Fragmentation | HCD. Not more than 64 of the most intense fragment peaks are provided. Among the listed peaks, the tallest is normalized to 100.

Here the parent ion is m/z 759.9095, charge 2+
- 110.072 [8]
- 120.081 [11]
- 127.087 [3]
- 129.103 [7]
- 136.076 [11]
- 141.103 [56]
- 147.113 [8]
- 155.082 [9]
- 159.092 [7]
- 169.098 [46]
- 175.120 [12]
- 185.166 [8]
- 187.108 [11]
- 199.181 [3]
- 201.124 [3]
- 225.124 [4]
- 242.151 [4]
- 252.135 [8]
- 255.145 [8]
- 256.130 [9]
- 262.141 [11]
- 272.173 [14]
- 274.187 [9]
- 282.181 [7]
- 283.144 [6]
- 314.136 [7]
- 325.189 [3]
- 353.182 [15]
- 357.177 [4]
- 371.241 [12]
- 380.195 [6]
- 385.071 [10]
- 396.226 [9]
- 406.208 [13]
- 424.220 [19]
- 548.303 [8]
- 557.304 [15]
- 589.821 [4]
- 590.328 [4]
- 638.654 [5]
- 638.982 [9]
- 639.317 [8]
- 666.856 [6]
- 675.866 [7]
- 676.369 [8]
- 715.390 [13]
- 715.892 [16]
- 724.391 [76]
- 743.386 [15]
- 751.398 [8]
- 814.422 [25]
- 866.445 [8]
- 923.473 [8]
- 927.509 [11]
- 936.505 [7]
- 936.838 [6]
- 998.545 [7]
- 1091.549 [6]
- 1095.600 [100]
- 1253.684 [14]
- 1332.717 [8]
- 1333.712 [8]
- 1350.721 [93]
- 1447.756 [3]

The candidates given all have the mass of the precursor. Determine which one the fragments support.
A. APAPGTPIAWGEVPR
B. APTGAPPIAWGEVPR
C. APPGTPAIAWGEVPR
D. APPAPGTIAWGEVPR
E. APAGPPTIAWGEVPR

C, namely APPGTPAIAWGEVPR.

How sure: near certain, 99%
Identified fragments: 175.12 y(1) | 272.17 y(2) | 371.24 y(3) | 557.30 y(5) | 743.39 y(6) | 814.42 y(7) | 927.51 y(8) | 998.55 y(9) | 1095.60 y(10) | 548.30 y(10) 2+ | 1350.72 y(13) | 675.87 y(13) 2+ | 724.39 y(14) 2+ | 169.10 b(2) | 424.22 b(5) | 255.15 y(2)-NH3 | 589.82 y(11)-H2O 2+ | 1332.72 y(13)-H2O | 666.86 y(13)-H2O 2+ | 715.39 y(14)-H2O 2+ | 406.21 b(5)-H2O | 141.10 a(2) | 396.23 a(5) | 751.40 precursor-NH3 2+ | 127.09 int(PG-CO) | 155.08 int(PG) | 252.14 int(PPG) | 256.13 int(PGT) | 282.18 int(PAI) | 353.18 int(PPGT) | 159.09 W immonium | 590.33 y(11)-H2O 2+ isotope | 676.37 y(13) 2+ isotope | 715.89 y(14)-H2O 2+ isotope | 1333.71 y(13)-H2O isotope